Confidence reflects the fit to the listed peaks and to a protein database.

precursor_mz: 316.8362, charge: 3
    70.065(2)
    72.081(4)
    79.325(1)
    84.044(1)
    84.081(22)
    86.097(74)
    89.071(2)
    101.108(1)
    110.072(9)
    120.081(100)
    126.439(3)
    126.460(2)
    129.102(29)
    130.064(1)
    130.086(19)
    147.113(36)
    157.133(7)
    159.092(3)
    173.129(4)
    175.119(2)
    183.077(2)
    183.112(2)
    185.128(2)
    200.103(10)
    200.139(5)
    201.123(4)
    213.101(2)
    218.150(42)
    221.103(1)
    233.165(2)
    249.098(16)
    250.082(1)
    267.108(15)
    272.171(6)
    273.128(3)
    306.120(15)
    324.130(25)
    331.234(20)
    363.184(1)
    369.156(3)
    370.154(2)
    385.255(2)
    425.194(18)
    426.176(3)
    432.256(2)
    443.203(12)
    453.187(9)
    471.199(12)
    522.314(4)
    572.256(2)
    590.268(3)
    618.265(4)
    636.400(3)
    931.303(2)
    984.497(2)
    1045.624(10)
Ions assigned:
- 147.113: y1
- 218.150: y2
- 331.234: y3
- 267.108: b2
- 324.130: b3
- 471.199: b4
- 618.265: b5
- 129.102: y1-H2O
- 130.086: y1-NH3
- 200.139: y2-H2O
- 201.123: y2-NH3
- 249.098: b2-H2O
- 306.120: b3-H2O
- 453.187: b4-H2O
- 443.203: a4
- 590.268: a5
- 157.133: LA-CO internal
- 185.128: LA internal
- 84.044: E-H2O immonium
- 84.081: K-NH3 immonium
- 86.097: L/I immonium
- 101.108: K immonium
- 110.072: H immonium
- 120.081: F immonium
Top candidate: EHGFFLAK
Chance of being right: 0.99
Next best: none in contention
Elemental formula: C46H65N11O11 | Calculated monoisotopic mass: 947.4865 Da | Error: +0.3 ppm | Explained intensity: 82% | Bond coverage: 6 of 7

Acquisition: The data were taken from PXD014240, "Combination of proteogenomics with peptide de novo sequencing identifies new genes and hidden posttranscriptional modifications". In terms of species, the sample is from Sordaria macrospora. The peptides result from digestion with trypsin.